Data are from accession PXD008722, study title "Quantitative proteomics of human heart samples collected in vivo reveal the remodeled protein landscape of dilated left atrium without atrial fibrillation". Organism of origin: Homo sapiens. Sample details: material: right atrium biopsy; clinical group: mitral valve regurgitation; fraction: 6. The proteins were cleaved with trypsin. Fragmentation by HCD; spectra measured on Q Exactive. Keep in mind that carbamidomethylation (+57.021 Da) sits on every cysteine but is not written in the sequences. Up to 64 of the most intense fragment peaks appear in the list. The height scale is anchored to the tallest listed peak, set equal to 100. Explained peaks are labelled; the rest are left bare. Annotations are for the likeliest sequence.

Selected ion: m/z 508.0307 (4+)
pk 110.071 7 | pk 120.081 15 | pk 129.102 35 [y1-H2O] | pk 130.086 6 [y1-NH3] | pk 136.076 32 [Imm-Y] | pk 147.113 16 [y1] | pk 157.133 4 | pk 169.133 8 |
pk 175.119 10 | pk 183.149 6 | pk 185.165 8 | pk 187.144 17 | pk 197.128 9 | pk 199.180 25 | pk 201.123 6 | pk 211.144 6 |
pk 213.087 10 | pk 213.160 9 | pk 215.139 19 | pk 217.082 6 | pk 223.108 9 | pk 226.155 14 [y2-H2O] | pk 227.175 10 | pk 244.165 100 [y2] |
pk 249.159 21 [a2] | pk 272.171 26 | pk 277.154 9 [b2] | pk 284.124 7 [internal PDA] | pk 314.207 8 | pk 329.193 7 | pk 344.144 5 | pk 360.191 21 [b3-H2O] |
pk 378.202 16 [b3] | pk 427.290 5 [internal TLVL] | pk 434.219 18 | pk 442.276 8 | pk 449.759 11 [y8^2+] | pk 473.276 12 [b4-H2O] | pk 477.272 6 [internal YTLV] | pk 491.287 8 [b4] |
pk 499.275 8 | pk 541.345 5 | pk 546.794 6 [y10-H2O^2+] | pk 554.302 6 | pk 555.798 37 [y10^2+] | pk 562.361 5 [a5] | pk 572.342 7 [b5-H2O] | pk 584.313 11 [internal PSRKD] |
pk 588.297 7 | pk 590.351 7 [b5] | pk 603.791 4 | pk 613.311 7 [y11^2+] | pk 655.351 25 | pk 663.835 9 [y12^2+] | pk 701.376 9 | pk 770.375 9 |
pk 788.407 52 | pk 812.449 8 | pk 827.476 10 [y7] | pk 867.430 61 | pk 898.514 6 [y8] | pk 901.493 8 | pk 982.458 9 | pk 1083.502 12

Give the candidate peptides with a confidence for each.
LYTLVLTDPDAPSRKDPK
Estimated confidence: 0.99
Another precursor seems to contribute: LLSCVLGPR (2+), giving 175.119 y1 | 227.175 b2 | 272.171 y2 | 314.207 b3 | 329.193 y3 | 442.276 y4 | 541.345 y5 | 701.376 y6 | 788.407 y7 | 901.493 y8